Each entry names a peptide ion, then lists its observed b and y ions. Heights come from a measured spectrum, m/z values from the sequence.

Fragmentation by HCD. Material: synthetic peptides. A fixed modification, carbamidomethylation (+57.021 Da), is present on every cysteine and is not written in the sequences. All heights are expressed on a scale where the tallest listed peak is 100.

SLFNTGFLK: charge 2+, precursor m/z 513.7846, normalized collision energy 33
147.11 9% "y1"
201.12 29% "b2"
260.20 11% "y2"
348.19 2% "b3"
407.27 6% "y3"
413.73 2% "y7(2+)"
464.29 14% "y4"
565.33 25% "y5"
679.38 41% "y6"
826.45 100% "y7"
939.53 1% "y8"

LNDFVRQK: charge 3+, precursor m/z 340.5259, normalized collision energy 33
138.09 2% "y2(2+)"
147.11 29% "y1"
216.14 3% "y3(2+)"
228.13 3% "b2"
265.67 10% "y4(2+)"
275.17 5% "y2"
339.21 27% "y5(2+)"
396.72 16% "y6(2+)"
431.27 59% "y3"
453.74 3% "y7(2+)"
530.34 100% "y4"
677.41 73% "y5"
792.44 31% "y6"

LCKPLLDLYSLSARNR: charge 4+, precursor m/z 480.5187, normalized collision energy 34
175.12 7% "y1"
274.12 10% "b2"
289.16 2% "y2"
302.17 2% "y5(2+)"
358.71 5% "y6(2+)"
402.23 44% "y7(2+)"
420.74 5% "b7(2+)"
483.76 82% "y8(2+)"
499.27 5% "b4"
506.62 5% "y13(3+)"
516.30 2% "y4"
540.30 65% "y9(2+)"
544.30 1% "b14(3+)"
549.32 5% "y14(3+)"
597.81 79% "y10(2+)"
602.66 4% "y15(3+)"
603.33 7% "y5"
612.35 5% "b5"
654.36 24% "y11(2+)"
710.90 11% "y12(2+)"
716.42 2% "y6"
725.44 1% "b6"
759.43 100% "y13(2+)"
803.45 3% "y7"
840.46 6% "b7"

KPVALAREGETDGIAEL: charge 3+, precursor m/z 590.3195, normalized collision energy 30
132.10 38% "y1"
226.15 4% "b2"
261.14 8% "y2"
325.22 4% "b3"
332.18 5% "y3"
396.26 3% "b4"
509.34 2% "b5"
526.30 3% "b10(2+)"
576.82 3% "b11(2+)"
580.38 1% "b6"
634.34 13% "b12(2+)"
662.85 100% "b13(2+)"
719.39 92% "b14(2+)"
754.91 96% "b15(2+)"
819.43 44% "b16(2+)"
1324.69 5% "b13"

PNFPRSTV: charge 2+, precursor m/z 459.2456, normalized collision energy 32
118.09 5% "y1"
212.10 64% "b2"
219.13 1% "y2"
280.16 2% "y5(2+)"
359.17 7% "b3"
462.27 6% "y4"
559.32 83% "y5"
699.36 1% "b6"
706.39 70% "y6"
800.40 1% "b7"
820.43 100% "y7"

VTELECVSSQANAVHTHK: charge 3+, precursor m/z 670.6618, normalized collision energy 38
147.11 26% "y1"
201.12 72% "b2"
284.17 55% "y2"
330.17 32% "b3"
385.22 54% "y3"
503.26 5% "y9(2+)"
522.28 100% "y4"
572.29 4% "b5"
590.30 24% "y11(2+)"
621.35 32% "y5"
639.83 6% "y12(2+)"
692.38 35% "y6"
719.85 8% "y13(2+)"
806.43 55% "y7"
831.39 5% "b7"
877.46 72% "y8"
1005.52 22% "y9"
1092.55 44% "y10"
1179.59 97% "y11"
1278.65 19% "y12"
1438.69 6% "y13"

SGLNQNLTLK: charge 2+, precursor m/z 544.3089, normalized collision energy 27
145.06 7% "b2"
147.11 33% "y1"
258.14 24% "b3"
260.20 20% "y2"
361.24 31% "y3"
372.19 8% "b4"
415.74 18% "y7(2+)"
472.28 17% "y8(2+)"
474.33 11% "y4"
588.37 36% "y5"
716.43 36% "y6"
727.37 6% "b7"
830.47 100% "y7"
941.51 5% "b9"
943.56 10% "y8"

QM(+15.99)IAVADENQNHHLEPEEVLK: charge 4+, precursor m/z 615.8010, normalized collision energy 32
147.11 30% "y1"
260.20 12% "y2"
276.10 9% "b2"
357.71 5% "y6(2+)"
359.27 6% "y3"
389.19 6% "b3"
460.22 9% "b4"
488.31 5% "y4"
547.30 4% "y9(2+)"
559.29 11% "b5"
572.62 6% "y14(3+)"
610.96 9% "y15(3+)"
615.83 100% "y10(2+)"
634.64 21% "y16(3+)"
667.66 13% "y17(3+)"
672.85 5% "y11(2+)"
691.34 13% "y18(3+)"
714.40 26% "y6"
729.03 7% "y19(3+)"
736.88 3% "y12(2+)"
745.35 6% "b7"
793.90 18% "y13(2+)"
843.45 8% "y7"
858.42 13% "y14(2+)"
915.93 19% "y15(2+)"
951.45 31% "y16(2+)"
956.53 4% "y8"
1000.99 4% "y17(2+)"
1093.59 5% "y9"

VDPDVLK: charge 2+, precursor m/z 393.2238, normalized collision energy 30
147.11 11% "y1"
215.10 34% "b2"
260.20 16% "y2"
286.18 43% "y5(2+)"
312.16 53% "b3"
359.27 17% "y3"
427.18 7% "b4"
474.29 14% "y4"
571.34 100% "y5"
686.37 16% "y6"

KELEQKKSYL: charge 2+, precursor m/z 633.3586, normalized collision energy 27
295.17 28% "y2"
486.28 21% "b8(2+)"
504.79 23% "y8(2+)"
510.29 17% "y4"
567.81 100% "b9(2+)"
569.31 39% "y9(2+)"
628.33 12% "b5"
756.43 31% "b6"
766.45 17% "y6"
884.52 37% "b7"
895.49 19% "y7"
971.55 17% "b8"
1008.57 49% "y8"
1137.61 39% "y9"

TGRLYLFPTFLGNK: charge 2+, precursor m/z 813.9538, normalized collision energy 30
147.11 23% "y1"
261.16 34% "y2"
315.18 12% "b3"
318.18 68% "y3"
426.24 2% "b7(2+)"
428.26 2% "b4"
431.26 37% "y4"
474.77 2% "b8(2+)"
525.29 2% "b9(2+)"
578.33 17% "y5"
591.32 9% "b5"
598.83 4% "b10(2+)"
655.37 2% "b11(2+)"
679.38 5% "y6"
683.88 1% "b12(2+)"
704.41 34% "b6"
776.43 58% "y7"
851.48 100% "b7"
923.50 18% "y8"
948.53 2% "b8"
1036.58 6% "y9"
1049.58 25% "b9"
1196.65 32% "b10"
1199.65 4% "y10"
1309.73 32% "b11"
1312.73 2% "y11"
1366.75 21% "b12"
1480.79 11% "b13"

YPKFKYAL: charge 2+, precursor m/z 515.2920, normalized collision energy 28
132.10 14% "y1"
203.14 13% "y2"
261.12 10% "b2"
366.20 3% "y3"
385.23 28% "y6(2+)"
389.22 5% "b3"
414.23 4% "b6(2+)"
433.76 100% "y7(2+)"
449.74 28% "b7(2+)"
494.30 6% "y4"
536.29 4% "b4"
641.37 18% "y5"
664.38 8% "b5"
769.46 28% "y6"
827.45 6% "b6"
866.51 21% "y7"
898.48 5% "b7"

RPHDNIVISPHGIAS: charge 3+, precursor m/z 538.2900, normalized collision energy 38
106.05 13% "y1"
177.09 6% "y2"
196.11 4% "b3(2+)"
253.63 27% "b4(2+)"
254.16 29% "b2"
310.65 100% "b5(2+)"
367.19 26% "b6(2+)"
391.22 7% "b3"
416.72 5% "b7(2+)"
473.27 3% "b8(2+)"
484.25 21% "y5"
506.25 26% "b4"
516.78 3% "b9(2+)"
565.31 2% "b10(2+)"
581.30 24% "y6"
620.29 80% "b5"
633.84 3% "b11(2+)"
662.35 5% "b12(2+)"
668.34 11% "y7"
733.37 37% "b6"
781.42 11% "y8"
832.44 13% "b7"
880.49 7% "y9"
945.53 2% "b8"
1032.56 3% "b9"